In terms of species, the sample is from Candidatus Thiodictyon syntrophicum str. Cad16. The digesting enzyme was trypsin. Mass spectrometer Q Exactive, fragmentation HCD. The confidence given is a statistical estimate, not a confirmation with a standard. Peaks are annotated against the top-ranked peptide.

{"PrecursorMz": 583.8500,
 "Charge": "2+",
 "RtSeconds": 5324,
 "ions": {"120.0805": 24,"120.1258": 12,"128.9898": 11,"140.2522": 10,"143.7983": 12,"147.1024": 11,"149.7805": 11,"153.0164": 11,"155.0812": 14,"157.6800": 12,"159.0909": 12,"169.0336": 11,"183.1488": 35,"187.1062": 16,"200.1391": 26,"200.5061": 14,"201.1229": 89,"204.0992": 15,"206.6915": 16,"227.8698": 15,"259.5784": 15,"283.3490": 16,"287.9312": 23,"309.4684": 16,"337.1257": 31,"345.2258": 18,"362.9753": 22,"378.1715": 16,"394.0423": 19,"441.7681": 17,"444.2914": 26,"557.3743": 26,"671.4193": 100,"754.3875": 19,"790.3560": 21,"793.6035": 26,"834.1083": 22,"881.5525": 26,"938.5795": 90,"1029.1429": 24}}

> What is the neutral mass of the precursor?
That works out to 1165.685 Da: (m/z − 1.00728) × 2.

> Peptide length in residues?
It has 11 residues.

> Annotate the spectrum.
y3	345.2258
y4	444.2914
y5	557.3743
y6	671.4193
y8	881.5525
y9	938.5795
a2	201.1229

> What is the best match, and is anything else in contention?
DLGPINLVIGR (very strong)

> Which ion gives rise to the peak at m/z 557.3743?
The annotation at m/z 557.3743 is y5, which stands for the last 5 residues (LVIGR), charge 1+.

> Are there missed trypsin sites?
Zero.

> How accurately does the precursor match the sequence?
We calculate m/z 583.8482, so the error is +3.0 ppm.